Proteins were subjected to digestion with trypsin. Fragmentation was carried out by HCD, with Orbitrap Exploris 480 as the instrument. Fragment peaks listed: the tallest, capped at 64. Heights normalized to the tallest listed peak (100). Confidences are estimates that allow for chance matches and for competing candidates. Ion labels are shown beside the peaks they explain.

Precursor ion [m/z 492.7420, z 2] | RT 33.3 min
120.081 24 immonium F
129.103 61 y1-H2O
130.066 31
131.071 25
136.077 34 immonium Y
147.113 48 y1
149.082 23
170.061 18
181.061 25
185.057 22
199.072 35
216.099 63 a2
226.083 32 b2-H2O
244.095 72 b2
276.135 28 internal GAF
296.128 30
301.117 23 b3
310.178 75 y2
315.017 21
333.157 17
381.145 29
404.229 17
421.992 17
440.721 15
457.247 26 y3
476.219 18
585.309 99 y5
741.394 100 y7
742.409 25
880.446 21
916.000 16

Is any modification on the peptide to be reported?
No, there is none to report.

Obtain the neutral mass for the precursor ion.
Using (m/z − 1.00728) × 2, the mass is 983.469 Da.

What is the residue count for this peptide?
The peptide has 9 residues.

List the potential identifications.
{"NEGVGAFYK": 0.99}

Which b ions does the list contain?
b2 and b3.

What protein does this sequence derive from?
Mitochondrial dicarboxylate/tricarboxylate transporter DTC (DTC, Q9C5M0), residues 59 to 67; the same sequence is also encoded elsewhere (other genes: 1).